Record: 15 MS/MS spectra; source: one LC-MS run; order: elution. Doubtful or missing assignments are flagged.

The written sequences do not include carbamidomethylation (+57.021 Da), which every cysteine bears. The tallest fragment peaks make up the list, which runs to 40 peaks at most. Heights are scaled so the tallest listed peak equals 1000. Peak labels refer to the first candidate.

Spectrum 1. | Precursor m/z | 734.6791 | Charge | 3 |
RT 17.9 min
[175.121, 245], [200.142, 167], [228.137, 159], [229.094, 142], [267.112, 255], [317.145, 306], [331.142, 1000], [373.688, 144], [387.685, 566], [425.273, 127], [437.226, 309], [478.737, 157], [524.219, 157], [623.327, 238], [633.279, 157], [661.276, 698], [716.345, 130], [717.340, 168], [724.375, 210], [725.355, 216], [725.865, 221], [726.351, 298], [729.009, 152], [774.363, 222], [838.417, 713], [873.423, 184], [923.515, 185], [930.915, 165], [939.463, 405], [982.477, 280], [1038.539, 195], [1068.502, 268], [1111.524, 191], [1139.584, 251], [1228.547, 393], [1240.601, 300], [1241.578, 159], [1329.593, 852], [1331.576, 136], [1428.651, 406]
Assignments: y1 +R = 175.121; y5 = 623.327; y6 +T = 724.375; y7 +N = 838.417; y8 +T = 939.463; y9 +E = 1068.502; y10 +C = 1228.547; y11 +T = 1329.593; y12 +V = 1428.651; b2 +HE = 267.112; b5 +AEG = 524.219; b6 +H = 661.276; b6^2 = 331.142; b7 +I = 774.363; b7^2 = 387.685; b8 +V = 873.423; b8^2 = 437.226; b9-H2O^2 = 478.737; a6 = 633.279; prec-NH3^3 = 729.009
Likeliest peptide: HEAEGHIVTCETNTGEVYR
Reliability: near certain
Calculated mass: 2200.9807 Da | Mass error: +15.8 ppm

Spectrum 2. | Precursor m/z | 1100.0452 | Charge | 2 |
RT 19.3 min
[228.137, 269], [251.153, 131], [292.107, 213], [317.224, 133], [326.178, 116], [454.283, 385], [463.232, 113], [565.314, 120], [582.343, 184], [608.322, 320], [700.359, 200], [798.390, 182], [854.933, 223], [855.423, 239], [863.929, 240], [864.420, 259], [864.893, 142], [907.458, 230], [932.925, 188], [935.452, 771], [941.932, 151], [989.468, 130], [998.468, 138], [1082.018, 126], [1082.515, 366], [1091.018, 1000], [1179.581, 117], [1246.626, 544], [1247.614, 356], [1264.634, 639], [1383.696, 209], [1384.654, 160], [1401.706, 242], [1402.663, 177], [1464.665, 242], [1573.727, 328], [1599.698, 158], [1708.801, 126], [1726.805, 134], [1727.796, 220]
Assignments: y3 +IGK = 317.224; y4 +H = 454.283; y5 +Q = 582.343; y12 = 1264.634; y13 +H = 1401.706; y16^2 +PVE = 863.929; b3 +GVA = 228.137; b8 = 798.390; b9 +H = 935.452; b11 +PF = 1179.581; b18^2 = 941.932; b19^2 +I = 998.468; y5-NH3 = 565.314; y12-NH3 = 1247.614; y13-NH3 = 1384.654; y16-H2O^2 = 854.933; y16-NH3^2 = 855.423; b17-H2O = 1727.796; b17-NH3^2 = 864.893; b18-H2O^2 = 932.925; b19-H2O^2 = 989.468; a9 = 907.458; int. HI = 251.153; int. PVE = 326.178; int. PVEH = 463.232
Likeliest peptide: GVAMNPVEHPFGGGNH[+15.9949]QHIGK
Reliability: toss-up
Close rivals: GVAMNPVEHP[+15.9949]FGGGNHQHIGK, long shot

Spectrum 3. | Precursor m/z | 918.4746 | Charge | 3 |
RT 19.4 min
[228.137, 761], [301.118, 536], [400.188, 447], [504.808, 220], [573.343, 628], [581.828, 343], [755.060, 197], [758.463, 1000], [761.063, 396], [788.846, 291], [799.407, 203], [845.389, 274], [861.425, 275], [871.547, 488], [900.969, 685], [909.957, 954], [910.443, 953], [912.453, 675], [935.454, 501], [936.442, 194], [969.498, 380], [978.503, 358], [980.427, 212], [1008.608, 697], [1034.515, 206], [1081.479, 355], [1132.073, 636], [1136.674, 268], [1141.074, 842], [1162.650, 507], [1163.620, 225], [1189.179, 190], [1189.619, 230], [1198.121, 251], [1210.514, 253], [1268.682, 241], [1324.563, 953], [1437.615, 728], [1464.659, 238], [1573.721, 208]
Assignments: y5 = 573.343; y7 +GK = 758.463; y8 +I = 871.547; y9 +H = 1008.608; y9^2 = 504.808; y10 +Q = 1136.674; y22^2 = 1198.121; b3 +GVA = 228.137; b9 = 935.454; y17-H2O^2 = 900.969; y19-NH3^2 = 1034.515
Likeliest peptide: GVAMNPVEHP[+15.9949]FGGGNHQHIGKPSTIR
Reliability: long shot
Close rivals: GVAMNPVEHPFGGGNH[+15.9949]QHIGKPSTIR, long shot

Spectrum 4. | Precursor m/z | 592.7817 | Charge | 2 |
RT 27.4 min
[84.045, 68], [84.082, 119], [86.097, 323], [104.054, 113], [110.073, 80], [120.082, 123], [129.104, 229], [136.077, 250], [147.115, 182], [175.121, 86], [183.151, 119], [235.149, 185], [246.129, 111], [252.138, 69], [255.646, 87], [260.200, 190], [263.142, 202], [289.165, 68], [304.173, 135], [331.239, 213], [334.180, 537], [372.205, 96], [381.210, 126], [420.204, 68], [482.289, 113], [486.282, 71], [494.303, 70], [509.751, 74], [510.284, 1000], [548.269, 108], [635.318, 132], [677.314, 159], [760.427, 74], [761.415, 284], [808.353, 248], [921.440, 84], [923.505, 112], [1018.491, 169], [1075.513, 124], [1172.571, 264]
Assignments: y1 +K = 147.115; y2 +L = 260.200; y3 +A = 331.239; y1-H2O = 129.104; E-H2O immonium = 84.045; K-NH3 immonium = 84.082; L/I immonium = 86.097; Y immonium = 136.077
Likeliest peptide: SWCQYEALK
Reliability: long shot

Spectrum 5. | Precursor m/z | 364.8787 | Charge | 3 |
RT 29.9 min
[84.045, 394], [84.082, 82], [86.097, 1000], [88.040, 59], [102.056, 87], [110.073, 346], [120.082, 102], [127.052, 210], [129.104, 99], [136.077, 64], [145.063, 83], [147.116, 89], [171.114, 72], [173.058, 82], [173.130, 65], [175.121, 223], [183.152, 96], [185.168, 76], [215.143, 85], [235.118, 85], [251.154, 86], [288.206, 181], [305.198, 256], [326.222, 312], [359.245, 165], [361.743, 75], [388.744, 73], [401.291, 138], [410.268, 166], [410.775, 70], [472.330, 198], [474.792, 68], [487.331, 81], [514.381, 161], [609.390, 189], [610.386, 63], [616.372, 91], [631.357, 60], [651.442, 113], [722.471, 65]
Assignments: y1 +R = 175.121; y2 +I = 288.206; y3 +A = 359.245; y4 +I = 472.330; y5 +H = 609.390; y5^2 = 305.198; y6 +L = 722.471; y6^2 = 361.743; y7^2 +P = 410.268; b2 +GD = 173.058; a2 = 145.063; int. LH = 251.154; L/I immonium = 86.097; D immonium = 88.040; H immonium = 110.073
Likeliest peptide: GDTPLHIAIR
Reliability: very likely
Calculated mass: 1091.6087 Da | Mass error: +5.1 ppm

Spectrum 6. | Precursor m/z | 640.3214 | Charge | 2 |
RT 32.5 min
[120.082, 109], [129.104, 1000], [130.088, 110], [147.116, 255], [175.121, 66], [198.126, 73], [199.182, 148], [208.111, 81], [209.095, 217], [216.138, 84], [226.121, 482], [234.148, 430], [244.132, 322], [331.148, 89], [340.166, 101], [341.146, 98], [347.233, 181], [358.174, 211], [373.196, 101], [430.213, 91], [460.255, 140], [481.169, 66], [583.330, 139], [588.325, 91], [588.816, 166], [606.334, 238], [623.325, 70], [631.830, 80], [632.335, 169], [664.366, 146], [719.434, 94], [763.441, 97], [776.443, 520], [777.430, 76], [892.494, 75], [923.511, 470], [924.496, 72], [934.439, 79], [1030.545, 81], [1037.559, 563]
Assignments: y1 +K = 147.116; y5 = 664.366; y6 +V = 763.441; y7 +E = 892.494; y1-H2O = 129.104; y1-NH3 = 130.088; F immonium = 120.082
Likeliest peptide: EGGGSEVFQELK
Reliability: very likely
Calculated mass: 1278.6092 Da | Mass error: +14.9 ppm

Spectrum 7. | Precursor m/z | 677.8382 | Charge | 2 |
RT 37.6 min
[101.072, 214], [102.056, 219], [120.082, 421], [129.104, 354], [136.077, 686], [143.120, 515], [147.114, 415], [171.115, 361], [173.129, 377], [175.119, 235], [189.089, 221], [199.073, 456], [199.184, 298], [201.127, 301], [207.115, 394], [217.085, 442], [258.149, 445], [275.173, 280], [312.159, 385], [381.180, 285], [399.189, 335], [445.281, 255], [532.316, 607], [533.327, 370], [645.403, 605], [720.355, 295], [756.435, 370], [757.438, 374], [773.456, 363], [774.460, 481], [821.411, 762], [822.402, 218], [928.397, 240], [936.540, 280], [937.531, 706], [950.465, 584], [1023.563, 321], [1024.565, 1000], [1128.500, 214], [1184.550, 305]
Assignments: y1 +R = 175.119; y6 = 720.355; y7 +T = 821.411; y8 +E = 950.465; y10 +SF = 1184.550; b2 +GL = 171.115; b3 +S = 258.149; a2 = 143.120; E immonium = 102.056; F immonium = 120.082
Likeliest peptide: GLSFETTDESLR
Reliability: very likely
Calculated mass: 1353.6412 Da | Mass error: +15.2 ppm

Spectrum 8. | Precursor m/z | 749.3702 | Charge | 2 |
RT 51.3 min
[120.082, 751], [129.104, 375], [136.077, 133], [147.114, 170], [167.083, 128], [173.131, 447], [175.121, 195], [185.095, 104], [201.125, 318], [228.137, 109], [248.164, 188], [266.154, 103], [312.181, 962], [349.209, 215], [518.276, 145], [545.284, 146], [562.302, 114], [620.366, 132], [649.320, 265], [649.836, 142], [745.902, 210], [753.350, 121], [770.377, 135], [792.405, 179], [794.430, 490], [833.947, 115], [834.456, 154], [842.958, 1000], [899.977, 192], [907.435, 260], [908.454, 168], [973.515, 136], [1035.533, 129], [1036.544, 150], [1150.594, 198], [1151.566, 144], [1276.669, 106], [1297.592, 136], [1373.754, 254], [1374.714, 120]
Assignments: y1 +K = 147.114; y1-H2O = 129.104; y2-NH3 = 201.125; Y immonium = 136.077
Likeliest peptide: YPEEAYIADLDAK
Reliability: long shot
Close rivals: YERIDGGITGNM[+15.9949]R, long shot

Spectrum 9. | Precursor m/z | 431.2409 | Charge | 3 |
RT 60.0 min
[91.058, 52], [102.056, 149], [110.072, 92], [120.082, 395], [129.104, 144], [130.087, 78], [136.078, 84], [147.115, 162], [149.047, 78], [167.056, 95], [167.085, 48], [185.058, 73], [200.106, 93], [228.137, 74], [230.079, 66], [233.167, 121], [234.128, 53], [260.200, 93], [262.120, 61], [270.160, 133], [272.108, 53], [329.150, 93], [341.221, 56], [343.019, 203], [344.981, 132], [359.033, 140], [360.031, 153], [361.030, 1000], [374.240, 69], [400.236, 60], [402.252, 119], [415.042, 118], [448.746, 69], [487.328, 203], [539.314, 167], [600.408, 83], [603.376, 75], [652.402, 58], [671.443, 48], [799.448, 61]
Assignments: y1 +K = 147.115; y2 +I = 260.200; y3 +N = 374.240; y4 +L = 487.328; y5 +L = 600.408; y6 +A = 671.443; b2 +AQ = 200.106; b3 +E = 329.150; y1-H2O = 129.104; y1-NH3 = 130.087; E immonium = 102.056; Y immonium = 136.078
Likeliest peptide: AQEYEALLNIK
Reliability: near certain
Calculated mass: 1290.6820 Da | Mass error: +14.6 ppm

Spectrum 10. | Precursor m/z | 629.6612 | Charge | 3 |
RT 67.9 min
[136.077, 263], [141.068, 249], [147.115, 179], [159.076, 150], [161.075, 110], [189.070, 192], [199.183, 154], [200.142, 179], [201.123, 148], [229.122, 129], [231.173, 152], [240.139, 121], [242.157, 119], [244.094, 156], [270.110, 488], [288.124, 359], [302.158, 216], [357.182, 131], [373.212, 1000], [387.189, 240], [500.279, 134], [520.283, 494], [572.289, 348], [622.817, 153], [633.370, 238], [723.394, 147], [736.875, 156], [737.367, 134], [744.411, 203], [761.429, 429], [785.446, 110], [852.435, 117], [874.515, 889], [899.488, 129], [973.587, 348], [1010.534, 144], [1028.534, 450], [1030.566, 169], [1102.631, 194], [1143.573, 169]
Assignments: y6 = 723.394; y7 +E = 852.435; y10 +PGH = 1143.573; y10^2 = 572.289; y11^2 +T = 622.817; y13^2 +ID = 736.875; b2 +GM = 189.070; b3 +L = 302.158; b7 = 744.411; a2 = 161.075
Likeliest peptide: GMLIIDTPGHESFSNLR
Reliability: very likely
Calculated mass: 1885.9356 Da | Mass error: +13.8 ppm

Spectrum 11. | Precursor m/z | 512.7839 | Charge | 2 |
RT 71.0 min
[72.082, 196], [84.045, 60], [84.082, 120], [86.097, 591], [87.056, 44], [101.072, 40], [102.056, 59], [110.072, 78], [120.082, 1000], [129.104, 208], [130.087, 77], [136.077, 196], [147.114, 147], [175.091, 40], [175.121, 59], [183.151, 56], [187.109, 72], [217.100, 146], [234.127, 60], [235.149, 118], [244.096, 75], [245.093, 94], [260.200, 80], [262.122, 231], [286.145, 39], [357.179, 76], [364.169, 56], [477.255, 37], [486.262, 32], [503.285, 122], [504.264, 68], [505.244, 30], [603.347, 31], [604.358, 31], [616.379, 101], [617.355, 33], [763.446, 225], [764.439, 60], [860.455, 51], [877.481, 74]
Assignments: y1 +K = 147.114; y2 +I = 260.200; y4 +NE = 503.285; y5 +L = 616.379; y6 +F = 763.446; y7 +N = 877.481; b2 +FN = 262.122; y1-H2O = 129.104; y1-NH3 = 130.087; y4-NH3 = 486.262; y7-NH3 = 860.455; b2-NH3 = 245.093; b4-NH3 = 505.244; a2 = 234.127; prec-NH3^2 = 504.264; int. NE = 244.096; int. LNE = 357.179; E-H2O immonium = 84.045; K-NH3 immonium = 84.082; L/I immonium = 86.097; N immonium = 87.056; E immonium = 102.056; F immonium = 120.082
Likeliest peptide: FNFLNEIK
Reliability: near certain
Calculated mass: 1023.5389 Da | Mass error: +14.0 ppm

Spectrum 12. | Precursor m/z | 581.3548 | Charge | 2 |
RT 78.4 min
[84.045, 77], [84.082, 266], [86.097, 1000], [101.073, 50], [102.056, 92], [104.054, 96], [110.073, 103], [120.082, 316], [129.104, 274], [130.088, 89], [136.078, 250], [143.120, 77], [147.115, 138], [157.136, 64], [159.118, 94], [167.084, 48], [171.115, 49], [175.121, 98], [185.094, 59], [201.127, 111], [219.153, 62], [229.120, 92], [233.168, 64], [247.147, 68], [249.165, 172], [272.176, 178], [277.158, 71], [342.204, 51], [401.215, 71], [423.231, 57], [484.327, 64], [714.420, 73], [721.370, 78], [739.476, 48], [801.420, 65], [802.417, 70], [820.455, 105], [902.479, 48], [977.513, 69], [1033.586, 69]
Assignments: y1 +K = 147.115; y3 +FE = 423.231; y9 = 1033.586; b7 = 739.476; y1-H2O = 129.104; y1-NH3 = 130.088; int. IDL = 342.204; E-H2O immonium = 84.045; K-NH3 immonium = 84.082; L/I immonium = 86.097; E immonium = 102.056; F immonium = 120.082
Likeliest peptide: KGVIDLIFEK
Reliability: long shot

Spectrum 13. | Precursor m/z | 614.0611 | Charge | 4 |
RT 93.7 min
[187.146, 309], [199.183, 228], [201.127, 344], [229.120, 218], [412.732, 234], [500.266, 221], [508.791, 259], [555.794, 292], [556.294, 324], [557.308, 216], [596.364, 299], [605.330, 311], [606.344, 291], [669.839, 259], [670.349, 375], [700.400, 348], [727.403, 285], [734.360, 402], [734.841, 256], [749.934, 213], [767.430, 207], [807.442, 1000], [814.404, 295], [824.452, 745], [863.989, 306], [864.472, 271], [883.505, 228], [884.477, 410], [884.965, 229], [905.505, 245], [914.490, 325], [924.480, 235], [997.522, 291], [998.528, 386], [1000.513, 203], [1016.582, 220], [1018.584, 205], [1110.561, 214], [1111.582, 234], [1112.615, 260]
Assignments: y8 = 924.480; y10 +DA = 1110.561; y12^2 +EV = 669.839; y13^2 +E = 734.360
Likeliest peptide: FGFVTYATVEEVDAAMNARPHK
Reliability: toss-up

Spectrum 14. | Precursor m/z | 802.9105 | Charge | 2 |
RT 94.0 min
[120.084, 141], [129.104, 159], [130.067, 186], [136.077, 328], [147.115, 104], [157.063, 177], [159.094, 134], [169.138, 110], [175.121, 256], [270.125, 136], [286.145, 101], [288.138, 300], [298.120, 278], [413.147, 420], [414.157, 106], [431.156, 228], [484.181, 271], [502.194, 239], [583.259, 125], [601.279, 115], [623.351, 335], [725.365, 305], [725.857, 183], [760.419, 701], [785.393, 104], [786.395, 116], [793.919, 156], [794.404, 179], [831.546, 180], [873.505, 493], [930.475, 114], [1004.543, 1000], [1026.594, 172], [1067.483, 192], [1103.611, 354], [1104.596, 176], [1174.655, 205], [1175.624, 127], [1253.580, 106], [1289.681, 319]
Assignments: y1 +R = 175.121; y5 = 623.351; y6 +H = 760.419; y7 +L = 873.505; y8 +M = 1004.543; y9 +V = 1103.611; y10 +A = 1174.655; y11 +D = 1289.681; b3 +EWD = 431.156; b4 +A = 502.194; b2-H2O = 298.120; b3-H2O = 413.147; b4-H2O = 484.181; b5-H2O = 583.259; a2 = 288.138; prec-NH3^2 = 794.404; int. DAV = 286.145; F immonium = 120.084; W immonium = 159.094
Likeliest peptide: EWDAVMLHSFTLR
Reliability: near certain
Calculated mass: 1603.7817 Da | Mass error: +15.4 ppm

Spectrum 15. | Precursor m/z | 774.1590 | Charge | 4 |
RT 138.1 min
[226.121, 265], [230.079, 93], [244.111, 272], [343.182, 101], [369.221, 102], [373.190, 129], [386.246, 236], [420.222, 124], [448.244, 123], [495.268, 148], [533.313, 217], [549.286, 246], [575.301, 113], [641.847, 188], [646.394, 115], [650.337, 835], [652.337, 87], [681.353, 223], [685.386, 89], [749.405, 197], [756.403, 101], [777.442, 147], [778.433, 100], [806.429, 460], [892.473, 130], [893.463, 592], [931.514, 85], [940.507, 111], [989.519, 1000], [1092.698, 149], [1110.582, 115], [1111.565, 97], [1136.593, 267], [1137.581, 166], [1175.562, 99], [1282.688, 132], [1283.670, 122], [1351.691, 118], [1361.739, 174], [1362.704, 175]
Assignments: y3 +CLR = 448.244; y4 +T = 549.286; y5 +T = 650.337; y6 +V = 749.405; y7 +G = 806.429; y8 +S = 893.463; b3 +TLK[+43.0058] = 386.246; b3-NH3 = 369.221; b17-H2O^2 = 940.507
Likeliest peptide: TLK[+43.0058]LTTPTYGDLNHLVSATMSGVTTCLR
Reliability: toss-up

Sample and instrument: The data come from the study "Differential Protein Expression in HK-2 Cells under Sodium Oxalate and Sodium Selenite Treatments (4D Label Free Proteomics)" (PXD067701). This sample is of Homo sapiens origin. Urea lysis, FASP trypsin digestion; nanoLC (EASY nLC 1200, 30 cm C18, 150 min gradient) on Q Exactive HF-X, data-dependent acquisition, HCD top 60. Sample conditions: strain: HK-2; material: cells. Digestion: trypsin. Fragmentation technique: HCD.